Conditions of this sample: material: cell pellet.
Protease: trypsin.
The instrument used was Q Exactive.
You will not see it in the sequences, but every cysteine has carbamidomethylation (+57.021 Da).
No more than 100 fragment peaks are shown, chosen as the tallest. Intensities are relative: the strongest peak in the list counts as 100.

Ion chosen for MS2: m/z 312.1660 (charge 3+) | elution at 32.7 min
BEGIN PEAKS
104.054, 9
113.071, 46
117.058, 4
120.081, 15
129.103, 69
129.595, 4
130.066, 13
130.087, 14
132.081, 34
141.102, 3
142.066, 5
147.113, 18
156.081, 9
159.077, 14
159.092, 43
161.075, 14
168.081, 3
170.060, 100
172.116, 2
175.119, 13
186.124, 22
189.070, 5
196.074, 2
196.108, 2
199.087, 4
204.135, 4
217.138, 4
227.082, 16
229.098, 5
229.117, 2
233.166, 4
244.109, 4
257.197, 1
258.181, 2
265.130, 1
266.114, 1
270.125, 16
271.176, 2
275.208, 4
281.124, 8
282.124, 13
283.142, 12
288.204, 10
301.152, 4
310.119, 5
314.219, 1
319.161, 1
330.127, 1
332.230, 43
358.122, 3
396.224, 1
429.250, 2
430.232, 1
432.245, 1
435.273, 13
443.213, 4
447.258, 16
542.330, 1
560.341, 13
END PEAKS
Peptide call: WGMLDGKK (firm, 99%)
Elemental formula: C42H67N11O11S; Monoisotopic mass: 933.4742 Da; Neutral mass: 933.476 Da; Order not fixed by the main ion series: W1-G2
Fragment annotation: 147.11 y1; 275.21 y2; 332.23 y3; 447.26 y4; 560.34 y5; 244.11 b2; 129.10 y1-H2O; 130.09 y1-NH3; 257.20 y2-H2O; 258.18 y2-NH3; 129.60 y2-NH3++; 314.22 y3-H2O; 429.25 y4-H2O; 430.23 y4-NH3; 542.33 y5-H2O; 301.15 int DGK; 104.05 imm(M); 159.09 imm(W)